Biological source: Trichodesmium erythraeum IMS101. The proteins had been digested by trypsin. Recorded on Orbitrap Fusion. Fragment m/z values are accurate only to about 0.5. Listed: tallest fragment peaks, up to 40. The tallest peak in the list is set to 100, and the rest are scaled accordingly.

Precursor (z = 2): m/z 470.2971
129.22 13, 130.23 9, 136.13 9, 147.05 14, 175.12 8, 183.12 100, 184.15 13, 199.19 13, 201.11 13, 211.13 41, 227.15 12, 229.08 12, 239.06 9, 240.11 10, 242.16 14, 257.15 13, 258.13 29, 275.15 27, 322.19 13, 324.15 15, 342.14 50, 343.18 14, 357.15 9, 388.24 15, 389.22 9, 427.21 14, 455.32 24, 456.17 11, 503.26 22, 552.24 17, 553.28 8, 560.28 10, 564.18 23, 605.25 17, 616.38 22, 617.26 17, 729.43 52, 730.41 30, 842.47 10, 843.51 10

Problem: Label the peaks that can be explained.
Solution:
147.05,y1
275.15,y2
388.24,y3
503.26,y4
616.38,y5
729.43,y6
842.47,y7
211.13,b2
324.15,b3
552.24,b5
257.15,y2-H2O
258.13,y2-NH3
183.12,a2
553.28,b5 M+1
730.41,y6 M+1

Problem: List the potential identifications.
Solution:
- PIIIDIQK [99%]

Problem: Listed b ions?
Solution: b2, b3 and b5.

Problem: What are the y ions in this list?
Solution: y1, y2, y3, y4, y5, y6 and y7.